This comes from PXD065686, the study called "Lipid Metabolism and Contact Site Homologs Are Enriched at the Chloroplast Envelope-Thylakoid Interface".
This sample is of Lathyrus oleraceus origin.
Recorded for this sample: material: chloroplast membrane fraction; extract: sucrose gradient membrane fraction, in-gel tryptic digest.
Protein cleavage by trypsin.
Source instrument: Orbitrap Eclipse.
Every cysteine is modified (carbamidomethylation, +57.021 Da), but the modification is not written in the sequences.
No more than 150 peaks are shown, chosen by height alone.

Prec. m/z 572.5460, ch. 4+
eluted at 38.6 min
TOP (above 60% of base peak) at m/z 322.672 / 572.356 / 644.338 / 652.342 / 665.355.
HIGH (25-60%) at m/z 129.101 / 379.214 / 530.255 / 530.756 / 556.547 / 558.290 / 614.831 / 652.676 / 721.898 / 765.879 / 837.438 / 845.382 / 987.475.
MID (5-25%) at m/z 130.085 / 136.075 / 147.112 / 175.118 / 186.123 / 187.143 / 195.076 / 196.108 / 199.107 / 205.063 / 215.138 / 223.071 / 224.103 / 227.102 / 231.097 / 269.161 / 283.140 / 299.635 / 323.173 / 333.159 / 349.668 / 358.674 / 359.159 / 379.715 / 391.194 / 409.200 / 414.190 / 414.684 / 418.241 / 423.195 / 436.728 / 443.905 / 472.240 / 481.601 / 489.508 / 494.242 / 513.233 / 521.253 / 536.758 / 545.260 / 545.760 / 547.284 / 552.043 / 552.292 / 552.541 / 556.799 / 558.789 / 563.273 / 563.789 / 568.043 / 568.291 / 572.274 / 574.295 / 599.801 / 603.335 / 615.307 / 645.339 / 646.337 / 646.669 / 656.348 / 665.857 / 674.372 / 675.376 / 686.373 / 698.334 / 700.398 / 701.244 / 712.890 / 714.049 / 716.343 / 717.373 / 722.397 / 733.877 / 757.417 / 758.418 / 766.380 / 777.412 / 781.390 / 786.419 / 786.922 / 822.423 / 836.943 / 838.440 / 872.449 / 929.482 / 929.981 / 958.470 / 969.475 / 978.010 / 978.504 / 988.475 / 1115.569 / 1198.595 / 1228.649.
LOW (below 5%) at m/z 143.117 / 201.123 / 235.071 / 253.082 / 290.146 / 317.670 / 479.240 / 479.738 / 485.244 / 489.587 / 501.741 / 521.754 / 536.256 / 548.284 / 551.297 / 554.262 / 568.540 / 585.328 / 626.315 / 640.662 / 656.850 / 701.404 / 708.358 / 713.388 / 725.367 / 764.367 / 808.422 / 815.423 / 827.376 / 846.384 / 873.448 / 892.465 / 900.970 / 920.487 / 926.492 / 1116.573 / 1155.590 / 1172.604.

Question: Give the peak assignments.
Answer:
175.118  y1
290.146  y2
418.241  y3
547.284  y4
644.338  y5
322.672  y5^2
757.417  y6
379.214  y6^2
872.449  y7
436.728  y7^2
987.475  y8
494.242  y8^2
1115.569  y9
558.290  y9^2
1228.649  y10
614.831  y10^2
665.355  y11^2
443.905  y11^3
721.898  y12^2
481.601  y12^3
786.419  y13^2
836.943  y14^2
900.970  y15^2
929.482  y16^2
978.010  y17^2
652.342  y17^3
489.508  y17^4
714.049  y19^3
205.063  b2
333.159  b3
716.343  b7
358.674  b7^2
845.382  b8
423.195  b8^2
958.470  b9
479.738  b9^2
1172.604  b11
708.358  b13^2
765.879  b14^2
822.423  b15^2
656.348  y11-H2O^2
712.890  y12-H2O^2
777.412  y13-H2O^2
892.465  y15-NH3^2
269.161  b3-CH4SO
551.297  b6-CH4SO
299.635  b6-NH3^2
698.334  b7-H2O
349.668  b7-H2O^2
781.390  b8-CH4SO
827.376  b8-H2O
414.190  b8-H2O^2
414.684  b8-NH3^2
521.253  b10-H2O^2
556.547  precursor-CH4SO^4
568.043  precursor-H2O^4
568.291  precursor-NH3^4
186.123  int(GK)
187.143  int(IT-CO)
199.107  int(PE-CO)
215.138  int(IT)
227.102  int(PE)
231.097  int(TE)
283.140  int(PGQ)
359.159  int(QTE)
472.240  int(QTEI)
513.233  int(PGQTE)
626.315  int(PGQTEI)
323.173  y5^2 iso1
379.715  y6^2 iso1
521.754  b10-H2O^2 iso1
548.284  y4 iso1
556.799  precursor-CH4SO^4 iso1
558.789  y9^2 iso1
568.540  precursor-NH3^4 iso1
645.339  y5 iso1
652.676  y17^3 iso1
656.850  y11-H2O^2 iso1
665.857  y11^2 iso1
713.388  y12-H2O^2 iso1
722.397  y12^2 iso1
758.418  y6 iso1
766.380  b14^2 iso1
786.922  y13^2 iso1
837.438  y14^2 iso1
846.384  b8 iso1
873.448  y7 iso1
929.981  y16^2 iso1
978.504  y17^2 iso1
988.475  y8 iso1
1116.573  y9 iso1

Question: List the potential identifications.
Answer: M[Oxidation]GKPGQTEITLKDDLPEKDR
Chance of being right: 0.99